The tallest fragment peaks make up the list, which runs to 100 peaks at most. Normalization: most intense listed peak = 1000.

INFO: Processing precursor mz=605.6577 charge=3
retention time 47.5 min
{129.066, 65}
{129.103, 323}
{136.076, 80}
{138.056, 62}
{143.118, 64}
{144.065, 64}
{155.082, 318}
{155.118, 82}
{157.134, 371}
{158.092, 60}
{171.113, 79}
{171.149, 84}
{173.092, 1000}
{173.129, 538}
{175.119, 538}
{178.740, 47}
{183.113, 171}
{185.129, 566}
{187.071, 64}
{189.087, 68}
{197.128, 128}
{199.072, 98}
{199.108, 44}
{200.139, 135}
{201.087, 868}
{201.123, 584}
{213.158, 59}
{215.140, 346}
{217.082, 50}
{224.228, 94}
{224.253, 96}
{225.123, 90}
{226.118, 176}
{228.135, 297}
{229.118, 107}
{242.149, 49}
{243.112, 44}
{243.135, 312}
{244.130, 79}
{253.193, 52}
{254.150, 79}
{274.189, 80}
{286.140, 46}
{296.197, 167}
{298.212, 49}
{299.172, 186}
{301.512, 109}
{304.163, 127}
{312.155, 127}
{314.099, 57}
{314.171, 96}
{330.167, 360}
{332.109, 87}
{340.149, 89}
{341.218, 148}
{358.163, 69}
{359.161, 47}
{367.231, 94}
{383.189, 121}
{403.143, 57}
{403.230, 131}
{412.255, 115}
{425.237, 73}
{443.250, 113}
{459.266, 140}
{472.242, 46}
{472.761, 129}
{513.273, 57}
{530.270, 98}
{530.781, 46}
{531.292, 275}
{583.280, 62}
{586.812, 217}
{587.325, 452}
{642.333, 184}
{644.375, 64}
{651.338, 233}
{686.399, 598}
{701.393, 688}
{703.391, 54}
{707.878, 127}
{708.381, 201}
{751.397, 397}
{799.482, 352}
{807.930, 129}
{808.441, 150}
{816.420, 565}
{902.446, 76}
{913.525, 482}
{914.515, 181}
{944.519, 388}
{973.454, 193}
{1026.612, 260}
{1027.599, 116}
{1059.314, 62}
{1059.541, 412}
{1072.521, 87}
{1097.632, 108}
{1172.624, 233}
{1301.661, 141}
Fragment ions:
* 175.119 = y1 +R
* 304.163 = y2 +E
* 403.230 = y3 +V
* 531.292 = y4 +Q
* 644.375 = y5 +L
* 701.393 = y6 +G
* 816.420 = y7 +N(+0.98)
* 944.519 = y8 +K
* 472.761 = y8²⁺
* 1059.541 = y9 +D
* 530.270 = y9²⁺
* 1172.624 = y10 +L
* 586.812 = y10²⁺
* 1301.661 = y11 +E
* 651.338 = y11²⁺
* 707.878 = y12²⁺ +L
* 751.397 = y13²⁺ +S
* 807.930 = y14²⁺ +I
* 201.087 = b2 +AE
* 314.171 = b3 +I
* 158.092 = y1-NH3
* 513.273 = y4-H2O
* 642.333 = y11-H2O²⁺
* 383.189 = b4-H2O
* 173.092 = a2
* 286.140 = int N(+0.98)GL
* 299.172 = int GLQ
* 312.155 = int EIS-H2O
* 330.167 = int EIS
* 340.149 = int ELD-H2O
* 341.218 = int LQV
* 358.163 = int ELD
* 443.250 = int EISL
* 472.242 = int LDKN(+0.98)
* 708.381 = y12²⁺+i
Candidates:
1) AEISLELDKN(+0.98)GLQVER 0.99
Calculated monoisotopic mass: 1813.9422 Da
Precursor error: +5.0 ppm
Explained intensity: 46%
From protein: Glutamine synthetase (glnA, A0ABY6I4A8)
Protein positions: 191-206
Observed mass: 1813.951 Da
Stretches of unproven order: A1-E2

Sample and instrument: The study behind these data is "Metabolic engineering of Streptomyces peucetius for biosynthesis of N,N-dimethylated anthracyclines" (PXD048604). The sample analysed here came from Streptomyces peucetius subsp. caesius. Proteins were digested with trypsin. Run on Q Exactive HF, fragmented with HCD.